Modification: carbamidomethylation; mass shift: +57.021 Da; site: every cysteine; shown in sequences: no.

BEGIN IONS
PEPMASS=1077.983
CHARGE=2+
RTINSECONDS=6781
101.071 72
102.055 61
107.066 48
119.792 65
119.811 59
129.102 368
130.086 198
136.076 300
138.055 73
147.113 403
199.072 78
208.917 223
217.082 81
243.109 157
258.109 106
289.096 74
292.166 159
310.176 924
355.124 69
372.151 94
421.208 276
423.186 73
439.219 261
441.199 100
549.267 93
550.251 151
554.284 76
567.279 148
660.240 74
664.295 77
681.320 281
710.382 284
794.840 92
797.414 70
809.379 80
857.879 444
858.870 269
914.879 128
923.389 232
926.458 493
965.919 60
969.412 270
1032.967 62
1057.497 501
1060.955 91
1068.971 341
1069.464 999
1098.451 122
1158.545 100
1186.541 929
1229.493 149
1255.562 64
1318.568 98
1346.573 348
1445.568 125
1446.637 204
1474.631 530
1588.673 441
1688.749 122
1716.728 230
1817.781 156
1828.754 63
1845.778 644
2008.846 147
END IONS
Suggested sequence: [-17.0265]-QLSELRSEMECQNQEYK
Match confidence: 99%
Modifications: cyclisation to pyroglutamate on the N-terminus; Molecular formula: C88H139N25O34S2; Intensity explained: 93%; Source protein: Keratin, type I cytoskeletal 13 (KRT13, P13646); Organism: Homo sapiens; Precursor neutral mass: 2153.951 Da; Residues the ladder does not order: Q1-L2, S3-E4
Peak annotations: imm(Q) = 101.071 | imm(E) = 102.055 | y1-H2O = 129.102 | y1-NH3 = 130.086 | imm(Y) = 136.076 | y1 = 147.113 | internal-SE-H2O = 199.072 | internal-SE = 217.082 | internal-QN = 243.109 | internal-QE = 258.109 | internal-CQ = 289.096 | y2-H2O = 292.166 | y2 = 310.176 | internal-NQE = 372.151 | y3-H2O = 421.208 | b4-H2O = 423.186 | y3 = 439.219 | b4 = 441.199 | y4-H2O = 549.267 | y4-NH3 = 550.251 | b5 = 554.284 | y4 = 567.279 | y5-NH3 = 664.295 | y5 = 681.320 | b6 = 710.382 | b13 2+ = 794.840 | b7 = 797.414 | y6 = 809.379 | y13 2+ = 857.879 | b14 2+ = 858.870 | b15-NH3 2+ = 914.879 | b15 2+ = 923.389 | b8 = 926.458 | y15 2+ = 965.919 | y7 = 969.412 | b9 = 1057.497 | precursor-H2O 2+ = 1068.971 | precursor-NH3 2+ = 1069.464 | y8 = 1098.451 | a10 = 1158.545 | b10 = 1186.541 | y9 = 1229.493 | b11 = 1346.573 | y11 = 1445.568 | a12 = 1446.637 | b12 = 1474.631 | b13 = 1588.673 | a14 = 1688.749 | b14 = 1716.728 | a15 = 1817.781 | b15-NH3 = 1828.754 | b15 = 1845.778 | b16 = 2008.846

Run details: The biological material was derived from Homo sapiens. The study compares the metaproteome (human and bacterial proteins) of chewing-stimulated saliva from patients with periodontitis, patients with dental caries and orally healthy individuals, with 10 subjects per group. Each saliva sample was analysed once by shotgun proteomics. Conditions of this sample: material: stimulated saliva; extract: LysC and trypsin digest; method: nano-LC C18 reversed phase, Q Exactive HF, top12 DDA HCD. Frag. method: HCD.